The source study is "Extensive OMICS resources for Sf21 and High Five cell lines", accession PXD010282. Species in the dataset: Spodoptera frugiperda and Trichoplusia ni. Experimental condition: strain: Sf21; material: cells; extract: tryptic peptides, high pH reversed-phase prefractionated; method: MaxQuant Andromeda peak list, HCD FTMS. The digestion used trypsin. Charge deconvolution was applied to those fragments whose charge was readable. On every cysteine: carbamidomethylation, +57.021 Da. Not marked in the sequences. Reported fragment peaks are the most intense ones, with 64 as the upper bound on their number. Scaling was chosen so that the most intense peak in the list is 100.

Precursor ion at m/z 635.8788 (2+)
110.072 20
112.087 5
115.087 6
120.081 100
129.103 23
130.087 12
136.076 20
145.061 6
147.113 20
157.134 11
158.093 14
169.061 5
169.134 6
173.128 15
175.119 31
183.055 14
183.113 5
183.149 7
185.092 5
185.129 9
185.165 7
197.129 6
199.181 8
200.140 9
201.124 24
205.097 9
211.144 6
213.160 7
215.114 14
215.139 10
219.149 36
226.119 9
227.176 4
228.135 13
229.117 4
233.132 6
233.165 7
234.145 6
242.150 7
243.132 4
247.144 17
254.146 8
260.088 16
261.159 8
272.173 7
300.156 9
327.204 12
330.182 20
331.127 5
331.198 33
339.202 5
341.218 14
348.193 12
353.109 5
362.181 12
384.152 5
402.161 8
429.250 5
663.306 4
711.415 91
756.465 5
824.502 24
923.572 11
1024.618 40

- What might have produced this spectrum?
  * FVTVLPQLTPR 99%

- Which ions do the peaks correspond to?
    175.119 y1 +R
  272.173 y2 +P
  711.415 y6
  824.502 y7 +L
  923.572 y8 +V
  1024.618 y9 +T
  247.144 b2 +FV
  348.193 b3 +T
  158.093 y1-NH3
  330.182 b3-H2O
  429.250 b4-H2O
  219.149 a2
  173.128 int VT-CO
  183.113 int VT-H2O
  183.149 int LP-CO
  185.165 int VL-CO
  197.129 int LT-H2O
  201.124 int VT
  211.144 int LP
  213.160 int VL
  215.139 int LT
  226.119 int PQ
  242.150 int QL
  339.202 int LPQ
  112.087 immonium R-NH3
  120.081 immonium F

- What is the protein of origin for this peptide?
  non-specific serine/threonine protein kinase (LOC118273317, A0A9R0EN28, Spodoptera frugiperda), residues 2298 to 2308 (not unique: other genes encoding it, 1).

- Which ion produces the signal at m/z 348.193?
  The peak at m/z 348.193 is b3: the first 3 residues (FVT), charge 1+.